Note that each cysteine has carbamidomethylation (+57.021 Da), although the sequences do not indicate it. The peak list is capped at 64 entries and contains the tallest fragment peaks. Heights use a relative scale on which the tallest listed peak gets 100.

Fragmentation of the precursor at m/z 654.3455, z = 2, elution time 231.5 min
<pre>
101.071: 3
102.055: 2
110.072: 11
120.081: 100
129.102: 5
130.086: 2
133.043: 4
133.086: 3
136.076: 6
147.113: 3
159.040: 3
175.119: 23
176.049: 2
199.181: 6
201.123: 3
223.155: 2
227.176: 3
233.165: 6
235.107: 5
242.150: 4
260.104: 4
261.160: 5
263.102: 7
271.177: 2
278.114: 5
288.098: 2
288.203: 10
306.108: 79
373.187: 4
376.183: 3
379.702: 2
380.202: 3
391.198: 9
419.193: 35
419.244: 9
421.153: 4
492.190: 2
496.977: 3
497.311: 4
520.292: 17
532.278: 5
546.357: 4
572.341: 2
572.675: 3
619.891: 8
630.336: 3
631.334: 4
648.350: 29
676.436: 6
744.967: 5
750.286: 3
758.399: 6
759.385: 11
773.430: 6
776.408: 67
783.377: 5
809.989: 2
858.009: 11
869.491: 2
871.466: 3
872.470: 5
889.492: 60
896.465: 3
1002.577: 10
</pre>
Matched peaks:
ion	m/z
y1 +R	175.12
y2 +L	288.20
y3 +M	419.24
y4 +T	520.29
y5 +Q	648.35
y6 +Q	776.41
y7 +L	889.49
y8 +L	1002.58
b1 +[+43.0058]-D	159.04
b2 +F	306.11
b3 +L	419.19
b4 +L	532.28
y2-NH3	271.18
y5-H2O	630.34
y6-H2O	758.40
y6-NH3	759.39
y6-H2O++	379.70
y7-NH3	872.47
b2-H2O	288.10
a2	278.11
a3	391.20
int LL-CO	199.18
int LL	227.18
int FL-CO	233.17
int LQ	242.15
int FL	261.16
immonium Q	101.07
immonium F	120.08
Leading candidate: [+43.0058]-DFLLQQTMLR [99%]
Mods: carbamylation on the N-terminus | Chemical formula: C57H94N16O17S | Theoretical neutral mass: 1306.6704 Da | Share of listed intensity explained: 78%

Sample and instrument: Species sampled: Homo sapiens. Sample details: material: cell line; strain: KURAMOCHI. The enzyme used for digestion was trypsin. Frag. method: HCD.